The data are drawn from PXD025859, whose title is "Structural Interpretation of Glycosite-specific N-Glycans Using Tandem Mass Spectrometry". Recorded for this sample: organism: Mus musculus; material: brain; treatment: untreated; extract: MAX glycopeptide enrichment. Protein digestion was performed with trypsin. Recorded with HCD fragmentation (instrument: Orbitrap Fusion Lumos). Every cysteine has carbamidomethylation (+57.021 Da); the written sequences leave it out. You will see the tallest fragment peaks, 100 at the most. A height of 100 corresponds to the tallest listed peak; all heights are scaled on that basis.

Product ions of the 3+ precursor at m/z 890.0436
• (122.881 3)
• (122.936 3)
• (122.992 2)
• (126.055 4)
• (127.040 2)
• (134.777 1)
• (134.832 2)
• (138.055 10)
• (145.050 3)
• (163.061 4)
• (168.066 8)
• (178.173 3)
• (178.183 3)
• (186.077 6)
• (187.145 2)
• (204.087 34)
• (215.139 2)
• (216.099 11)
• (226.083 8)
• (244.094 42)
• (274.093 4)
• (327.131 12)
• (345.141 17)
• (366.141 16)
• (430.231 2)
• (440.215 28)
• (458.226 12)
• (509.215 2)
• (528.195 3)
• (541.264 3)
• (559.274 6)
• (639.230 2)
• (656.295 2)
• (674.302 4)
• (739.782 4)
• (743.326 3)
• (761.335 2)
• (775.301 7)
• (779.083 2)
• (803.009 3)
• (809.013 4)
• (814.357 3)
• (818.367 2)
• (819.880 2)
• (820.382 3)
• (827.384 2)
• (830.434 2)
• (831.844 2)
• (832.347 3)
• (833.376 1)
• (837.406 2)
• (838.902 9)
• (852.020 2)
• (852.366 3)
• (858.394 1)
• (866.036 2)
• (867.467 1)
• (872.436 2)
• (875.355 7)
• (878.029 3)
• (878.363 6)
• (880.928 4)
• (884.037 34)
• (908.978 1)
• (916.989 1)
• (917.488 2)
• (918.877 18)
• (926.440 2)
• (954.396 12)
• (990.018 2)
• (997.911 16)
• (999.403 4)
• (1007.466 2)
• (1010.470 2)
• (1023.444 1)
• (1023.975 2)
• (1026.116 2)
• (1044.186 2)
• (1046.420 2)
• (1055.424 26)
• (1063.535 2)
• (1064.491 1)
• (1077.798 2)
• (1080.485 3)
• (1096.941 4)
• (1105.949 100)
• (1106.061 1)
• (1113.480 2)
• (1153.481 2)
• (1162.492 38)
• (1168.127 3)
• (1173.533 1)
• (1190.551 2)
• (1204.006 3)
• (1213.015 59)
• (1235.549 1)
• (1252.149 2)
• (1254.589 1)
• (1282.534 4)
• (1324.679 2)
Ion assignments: y4 509.215; y13++ 739.782; y14++ +A 775.301; y15++ +I 831.844; y16++ +S 875.355; y17++ +S 918.877; y18++ +A 954.396; y19++ +S 997.911; y20++ +D 1055.424; y21++ +T 1105.949; y22++ +I 1162.492; y23++ +T 1213.015; y23+++ 809.013; b2 +NE 244.094; b3 +T 345.141; b4 +I 458.226; b5 +T 559.274; b6 +D 674.302; b7 +S 761.335; b12 1190.551; y20-H2O++ 1046.420; y21-H2O++ 1096.941; y22-H2O++ 1153.481; y23-H2O++ 1204.006; b2-H2O 226.083; b3-H2O 327.131; b4-H2O 440.215; b5-H2O 541.264; b6-H2O 656.295; b7-H2O 743.326; b8-H2O 814.357; b12-NH3 1173.533; b17-NH3++ 878.363; a2 216.099; a4 430.231; precursor-H2O+++ 884.037; internal-TI-CO 187.145; internal-TI 215.139; y15++ iso1 832.347
Suggested sequence: NETITDSASSIANSHDENASDSSCR
ID confidence: near certain
Mods: only the fixed ones
Molecular formula: C101H162N34O49S
Calculated mass: 2667.0951 Da
Backbone bonds with an ion: 12 of 24
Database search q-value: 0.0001
Protein: FYVE, RhoGEF and PH domain-containing protein 4 (Fgd4, Q91ZT5)
Taxon: Mus musculus
Measured neutral mass: 2667.109 Da